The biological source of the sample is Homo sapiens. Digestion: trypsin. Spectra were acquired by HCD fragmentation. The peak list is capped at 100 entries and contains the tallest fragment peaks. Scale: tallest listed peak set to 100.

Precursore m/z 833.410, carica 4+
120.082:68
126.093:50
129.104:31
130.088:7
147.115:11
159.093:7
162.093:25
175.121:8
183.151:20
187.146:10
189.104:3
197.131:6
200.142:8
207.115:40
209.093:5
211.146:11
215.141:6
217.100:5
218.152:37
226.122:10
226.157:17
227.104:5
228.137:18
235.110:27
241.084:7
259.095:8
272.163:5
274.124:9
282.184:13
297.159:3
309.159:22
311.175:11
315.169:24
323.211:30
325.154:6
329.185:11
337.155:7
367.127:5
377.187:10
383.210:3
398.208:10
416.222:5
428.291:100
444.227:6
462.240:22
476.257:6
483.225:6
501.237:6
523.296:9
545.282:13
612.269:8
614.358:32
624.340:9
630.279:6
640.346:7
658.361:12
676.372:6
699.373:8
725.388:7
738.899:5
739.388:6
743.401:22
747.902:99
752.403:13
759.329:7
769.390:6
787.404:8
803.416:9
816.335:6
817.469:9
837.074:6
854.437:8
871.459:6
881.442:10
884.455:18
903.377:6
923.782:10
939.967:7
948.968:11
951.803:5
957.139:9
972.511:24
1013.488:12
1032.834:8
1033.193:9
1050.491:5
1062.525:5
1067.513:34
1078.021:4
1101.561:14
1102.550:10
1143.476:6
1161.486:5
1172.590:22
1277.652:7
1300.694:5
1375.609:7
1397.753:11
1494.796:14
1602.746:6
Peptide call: FSGK[Acetyl]TLEENKEEEGSEPPKAETQEGEPIAK, probability 0.55 or [Acetyl]-FSGKTLEENKEEEGSEPPKAETQEGEPIAK, probability 0.45
The site of the modification is ambiguous.
Taxon: Homo sapiens
What each peak is for the leading candidate: {"Imm-F": 120.08, "Imm-K(ac)-NH3": 126.09, "y1-H2O": 129.10, "y1-NH3": 130.09, "y1": 147.12, "internal PI-CO": 183.15, "internal TL-CO": 187.15, "internal TL-H2O": 197.13, "y2-H2O": 200.14, "a2": 207.12, "internal EP-H2O": 209.09, "internal PI": 211.15, "internal TL": 215.14, "b2-H2O": 217.10, "y2": 218.15, "internal PK": 226.16, "internal EP": 227.10, "internal GK[Acetyl]": 228.14, "b2": 235.11, "internal EE-H2O": 241.08, "internal EE": 259.10, "internal K[Acetyl]T": 272.16, "b3-H2O": 274.12, "internal PIA": 282.18, "internal SGK[Acetyl]-H2O": 297.16, "internal GK[Acetyl]T-H2O": 311.18, "internal SGK[Acetyl]": 315.17, "internal PPK": 323.21, "internal GK[Acetyl]T": 329.19, "y4": 428.29, "b4-H2O": 444.23, "b4": 462.24, "internal EENK": 501.24, "internal PPKAE": 523.30, "b5-H2O": 545.28, "y6": 614.36, "internal PPKAET": 624.34, "b6-H2O": 658.36, "b6": 676.37, "y13^2": 699.37, "y7-H2O": 725.39, "y14-H2O^2": 738.90, "y14-NH3^2": 739.39, "y7": 743.40, "y14^2": 747.90, "b7-H2O": 787.40, "y15-H2O^2": 803.42, "y8-NH3": 854.44, "y8": 871.46, "y17^2": 884.46, "y18-H2O^2": 939.97, "y18^2": 948.97, "y26^3": 957.14, "y9": 972.51, "y19^2": 1013.49, "y28^3": 1032.83, "y20^2": 1078.02, "y10": 1101.56, "y11": 1172.59, "y12": 1300.69, "y13": 1397.75, "y14": 1494.80, "b14-H2O": 1602.75}